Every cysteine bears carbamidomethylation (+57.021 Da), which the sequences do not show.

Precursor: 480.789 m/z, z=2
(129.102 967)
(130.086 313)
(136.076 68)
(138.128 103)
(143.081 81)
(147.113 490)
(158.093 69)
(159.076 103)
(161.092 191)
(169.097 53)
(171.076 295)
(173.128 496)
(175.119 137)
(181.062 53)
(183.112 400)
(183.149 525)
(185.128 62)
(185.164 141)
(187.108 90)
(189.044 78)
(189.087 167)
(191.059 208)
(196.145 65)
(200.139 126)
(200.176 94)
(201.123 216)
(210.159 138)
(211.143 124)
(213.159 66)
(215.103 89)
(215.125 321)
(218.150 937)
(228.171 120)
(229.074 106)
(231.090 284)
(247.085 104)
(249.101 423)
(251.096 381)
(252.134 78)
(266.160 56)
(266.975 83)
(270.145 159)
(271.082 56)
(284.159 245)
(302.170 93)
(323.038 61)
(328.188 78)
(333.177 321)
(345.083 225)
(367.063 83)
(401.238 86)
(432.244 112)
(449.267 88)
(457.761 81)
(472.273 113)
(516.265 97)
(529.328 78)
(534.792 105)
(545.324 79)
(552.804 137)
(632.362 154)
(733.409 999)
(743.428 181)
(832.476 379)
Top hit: KVTSLVDAK, 99%
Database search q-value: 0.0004 | From protein: Dolichyl-diphosphooligosaccharide--protein glycosyltransferase subunit 2 (MGAL_10B046486, A0A8B6DX16) | Position in protein: 73-81 | Protein's organism: Mytilus galloprovincialis
Annotation:
- 147.11: y1
- 218.15: y2
- 333.18: y3
- 432.24: y4
- 545.32: y5
- 632.36: y6
- 733.41: y7
- 832.48: y8
- 228.17: b2
- 529.33: b5
- 743.43: b7
- 129.10: y1-H2O
- 130.09: y1-NH3
- 200.14: y2-H2O
- 201.12: y2-NH3
- 210.16: b2-H2O
- 211.14: b2-NH3
- 200.18: a2
- 472.27: parent-NH3 2+
- 284.16: internal-TSL-H2O
- 302.17: internal-TSL
- 328.19: internal-LVD
- 401.24: internal-VTSL

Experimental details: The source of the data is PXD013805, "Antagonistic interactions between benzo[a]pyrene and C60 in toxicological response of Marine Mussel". Organism(s): Mytilus galloprovincialis. Conditions of this sample: material: digestive gland. For digestion, trypsin was used. For these measurements the instrument was LTQ Orbitrap Velos.